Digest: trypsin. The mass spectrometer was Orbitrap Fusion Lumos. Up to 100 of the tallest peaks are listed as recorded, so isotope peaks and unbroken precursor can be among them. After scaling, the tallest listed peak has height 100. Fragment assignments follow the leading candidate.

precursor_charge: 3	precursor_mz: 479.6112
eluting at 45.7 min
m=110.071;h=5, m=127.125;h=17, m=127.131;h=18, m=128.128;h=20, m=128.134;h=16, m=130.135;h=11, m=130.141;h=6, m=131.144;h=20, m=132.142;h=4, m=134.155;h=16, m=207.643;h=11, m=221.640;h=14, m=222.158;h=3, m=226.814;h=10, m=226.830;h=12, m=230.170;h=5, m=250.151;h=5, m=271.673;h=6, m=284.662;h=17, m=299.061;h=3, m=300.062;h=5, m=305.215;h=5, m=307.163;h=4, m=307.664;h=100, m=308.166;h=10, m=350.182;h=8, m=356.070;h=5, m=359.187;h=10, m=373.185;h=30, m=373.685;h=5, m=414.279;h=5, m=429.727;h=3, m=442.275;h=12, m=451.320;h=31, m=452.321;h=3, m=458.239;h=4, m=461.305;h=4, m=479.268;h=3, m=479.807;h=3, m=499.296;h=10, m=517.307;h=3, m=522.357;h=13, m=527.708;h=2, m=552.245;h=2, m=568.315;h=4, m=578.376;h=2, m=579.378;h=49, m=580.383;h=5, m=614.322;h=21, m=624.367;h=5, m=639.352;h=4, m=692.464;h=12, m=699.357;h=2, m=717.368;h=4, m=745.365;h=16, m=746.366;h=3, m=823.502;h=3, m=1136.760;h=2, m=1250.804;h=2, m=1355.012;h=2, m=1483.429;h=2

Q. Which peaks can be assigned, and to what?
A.
ion	m/z
y1 +K(tmtpro)	451.32
y2 +A	522.36
y3 +G	579.38
y4 +L	692.46
y5 +M	823.50
b1 +(tmtpro)-H	442.28
b1^2	221.64
b2 +G	499.30
b2^2	250.15
b3 +N(deam)	614.32
b3^2	307.66
b4 +M	745.37
b4^2	373.19
b5^2 +L	429.73
b6^2 +G	458.24
a1	414.28
a4	717.37
H immonium	110.07
cleaved tag	305.22
reporter	127.13
reporter	127.13
reporter	128.13
reporter	128.13
reporter	130.14
reporter	130.14
reporter	131.14
reporter	132.14
reporter	134.16
b3^2 isotope	308.17
b4^2 isotope	373.69
y1 isotope	452.32
y3 isotope	580.38
b4 isotope	746.37

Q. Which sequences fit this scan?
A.
* (tmtpro)-HGN(deam)MLGAK(tmtpro) | 0.99

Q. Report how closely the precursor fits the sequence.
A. The calculated m/z is 479.6107, so the error is +1.0 ppm.

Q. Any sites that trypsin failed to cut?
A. None present.

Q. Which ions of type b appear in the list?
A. b1, b2, b3, b4, b5 and b6.

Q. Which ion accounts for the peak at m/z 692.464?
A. Ion: y4. m/z: 692.464. Corresponds to the last 4 residues (LGAK), charge 1+.